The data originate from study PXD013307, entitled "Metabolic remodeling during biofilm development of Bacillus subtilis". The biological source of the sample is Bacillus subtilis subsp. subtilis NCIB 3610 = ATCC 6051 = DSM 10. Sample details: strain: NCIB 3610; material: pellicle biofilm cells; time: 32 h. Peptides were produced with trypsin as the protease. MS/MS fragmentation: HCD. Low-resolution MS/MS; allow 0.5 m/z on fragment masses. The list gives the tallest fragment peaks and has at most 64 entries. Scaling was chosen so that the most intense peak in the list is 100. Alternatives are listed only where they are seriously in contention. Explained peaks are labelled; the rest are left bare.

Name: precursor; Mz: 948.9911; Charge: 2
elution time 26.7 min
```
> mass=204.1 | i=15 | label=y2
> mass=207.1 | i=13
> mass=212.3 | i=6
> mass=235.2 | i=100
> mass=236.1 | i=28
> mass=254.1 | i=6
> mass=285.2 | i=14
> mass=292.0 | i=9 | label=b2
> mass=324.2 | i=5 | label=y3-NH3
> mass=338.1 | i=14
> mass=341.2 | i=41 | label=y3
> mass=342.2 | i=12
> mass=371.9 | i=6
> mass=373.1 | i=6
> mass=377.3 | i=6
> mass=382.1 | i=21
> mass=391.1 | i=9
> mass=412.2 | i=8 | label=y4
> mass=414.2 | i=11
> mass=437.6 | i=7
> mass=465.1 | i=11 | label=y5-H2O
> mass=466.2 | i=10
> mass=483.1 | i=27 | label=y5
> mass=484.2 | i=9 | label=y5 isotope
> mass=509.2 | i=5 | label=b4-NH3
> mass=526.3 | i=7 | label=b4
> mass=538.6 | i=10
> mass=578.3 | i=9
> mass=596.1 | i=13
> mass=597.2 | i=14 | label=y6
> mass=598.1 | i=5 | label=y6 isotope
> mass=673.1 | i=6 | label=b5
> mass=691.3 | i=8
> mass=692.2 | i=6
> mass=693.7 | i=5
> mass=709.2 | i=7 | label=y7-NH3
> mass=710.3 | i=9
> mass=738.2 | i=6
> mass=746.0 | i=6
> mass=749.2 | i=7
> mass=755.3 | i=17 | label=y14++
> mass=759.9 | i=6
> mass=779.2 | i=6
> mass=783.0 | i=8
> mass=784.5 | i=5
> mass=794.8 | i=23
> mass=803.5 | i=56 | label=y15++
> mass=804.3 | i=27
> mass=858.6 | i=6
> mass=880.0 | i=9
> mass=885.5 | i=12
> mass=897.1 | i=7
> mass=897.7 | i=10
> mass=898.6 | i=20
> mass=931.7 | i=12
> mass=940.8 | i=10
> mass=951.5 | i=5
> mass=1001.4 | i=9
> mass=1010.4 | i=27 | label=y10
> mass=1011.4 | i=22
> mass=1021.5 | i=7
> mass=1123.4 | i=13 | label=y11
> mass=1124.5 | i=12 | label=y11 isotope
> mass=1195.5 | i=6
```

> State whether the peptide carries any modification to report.
None to report.

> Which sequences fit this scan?
YKPHFTIINGENAAHGK
Confidence: very strong

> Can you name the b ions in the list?
b2, b4 and b5.